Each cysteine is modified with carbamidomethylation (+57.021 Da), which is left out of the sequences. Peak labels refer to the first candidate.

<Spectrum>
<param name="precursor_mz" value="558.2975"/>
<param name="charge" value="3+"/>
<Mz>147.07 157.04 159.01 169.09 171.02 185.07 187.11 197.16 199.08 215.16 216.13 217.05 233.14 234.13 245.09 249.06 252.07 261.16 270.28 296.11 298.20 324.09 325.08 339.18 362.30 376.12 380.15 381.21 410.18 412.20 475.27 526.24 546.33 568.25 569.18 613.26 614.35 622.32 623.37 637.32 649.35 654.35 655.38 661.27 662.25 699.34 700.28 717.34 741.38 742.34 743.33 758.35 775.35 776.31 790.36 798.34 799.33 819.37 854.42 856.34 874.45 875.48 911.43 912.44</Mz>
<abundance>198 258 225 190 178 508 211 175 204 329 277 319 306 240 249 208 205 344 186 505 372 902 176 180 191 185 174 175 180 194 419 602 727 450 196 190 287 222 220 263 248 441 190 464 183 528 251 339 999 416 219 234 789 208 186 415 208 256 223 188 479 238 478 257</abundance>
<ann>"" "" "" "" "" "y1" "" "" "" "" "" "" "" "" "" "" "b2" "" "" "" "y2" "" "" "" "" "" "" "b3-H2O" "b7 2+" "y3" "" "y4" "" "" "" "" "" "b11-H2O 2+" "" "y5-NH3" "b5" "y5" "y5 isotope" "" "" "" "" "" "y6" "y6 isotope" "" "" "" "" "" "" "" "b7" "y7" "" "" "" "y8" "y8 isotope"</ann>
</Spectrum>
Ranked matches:
#1 DK[Label:13C(6)15N(2)]FSYIGLSQNNLR[Label:13C(6)15N(4)]	99%
Formula: C61[13C]12H115N15[15N]6O23
Theoretical neutral mass: 1671.8699 Da
Share of listed intensity explained: 31%
Cleavages seen: 10 of 13
Protein: Ran-binding protein 9 (RANBP9, Q96S59)
Location: 173-186
Observed mass: 1671.871 Da
Order not shown by the fragments: D1-K2, F3-Y5

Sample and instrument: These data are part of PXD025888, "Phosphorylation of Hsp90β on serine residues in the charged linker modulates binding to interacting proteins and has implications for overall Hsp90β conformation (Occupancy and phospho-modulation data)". The origin of the sample is Homo sapiens. Data acquired on Orbitrap Fusion. Fragment m/z values are accurate only to about 0.5.